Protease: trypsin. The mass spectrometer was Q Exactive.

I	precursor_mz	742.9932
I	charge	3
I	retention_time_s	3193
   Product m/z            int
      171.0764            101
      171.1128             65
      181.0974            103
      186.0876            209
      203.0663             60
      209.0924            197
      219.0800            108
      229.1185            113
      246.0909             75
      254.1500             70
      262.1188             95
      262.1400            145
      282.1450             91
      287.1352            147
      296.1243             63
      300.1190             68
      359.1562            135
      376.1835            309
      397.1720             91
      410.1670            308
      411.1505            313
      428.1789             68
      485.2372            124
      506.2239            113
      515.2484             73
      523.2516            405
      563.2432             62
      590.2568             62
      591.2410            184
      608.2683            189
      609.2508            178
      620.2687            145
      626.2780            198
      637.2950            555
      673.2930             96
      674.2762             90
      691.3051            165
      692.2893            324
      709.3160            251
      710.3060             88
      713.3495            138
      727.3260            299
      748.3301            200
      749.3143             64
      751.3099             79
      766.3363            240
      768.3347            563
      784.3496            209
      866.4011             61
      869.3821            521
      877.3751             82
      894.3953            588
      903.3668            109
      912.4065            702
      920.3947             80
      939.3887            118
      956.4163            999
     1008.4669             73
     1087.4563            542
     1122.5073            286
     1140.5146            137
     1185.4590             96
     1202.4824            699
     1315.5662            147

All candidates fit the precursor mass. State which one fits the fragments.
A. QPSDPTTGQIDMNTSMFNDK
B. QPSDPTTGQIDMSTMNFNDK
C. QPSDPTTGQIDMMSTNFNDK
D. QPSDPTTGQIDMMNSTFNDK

B fits best. b and y ions matched to peaks: 13 for A, 16 for B, 14 for C and 13 for D.

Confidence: near certain, 99%
Identified fragments: 186.0876 -> internal-GQ | 203.0663 -> internal-SD | 209.0924 -> b2-NH3 | 219.0800 -> internal-MS | 229.1185 -> internal-ID | 246.0909 -> internal-MN | 262.1188 -> internal-NF | 262.1400 -> y2 | 287.1352 -> internal-TGQ | 296.1243 -> b3-NH3 | 300.1190 -> internal-PSD | 359.1562 -> y3-NH3 | 376.1835 -> y3 | 397.1720 -> internal-PSDP | 410.1670 -> b4-H2O | 411.1505 -> b4-NH3 | 428.1789 -> b4 | 485.2372 -> internal-PTTGQ | 506.2239 -> y4-NH3 | 523.2516 -> y4 | 608.2683 -> b6-H2O | 609.2508 -> b6-NH3 | 620.2687 -> y5-NH3 | 626.2780 -> b6 | 637.2950 -> y5 | 709.3160 -> b7-H2O | 710.3060 -> b7-NH3 | 727.3260 -> b7 | 751.3099 -> y6-NH3 | 766.3363 -> b8-H2O | 768.3347 -> y6 | 784.3496 -> b8 | 869.3821 -> y7 | 894.3953 -> b9-H2O | 912.4065 -> b9 | 939.3887 -> y8-NH3 | 956.4163 -> y8 | 1008.4669 -> b10-NH3 | 1087.4563 -> y9 | 1122.5073 -> b11-H2O | 1140.5146 -> b11 | 1185.4590 -> y10-NH3 | 1202.4824 -> y10 | 1315.5662 -> y11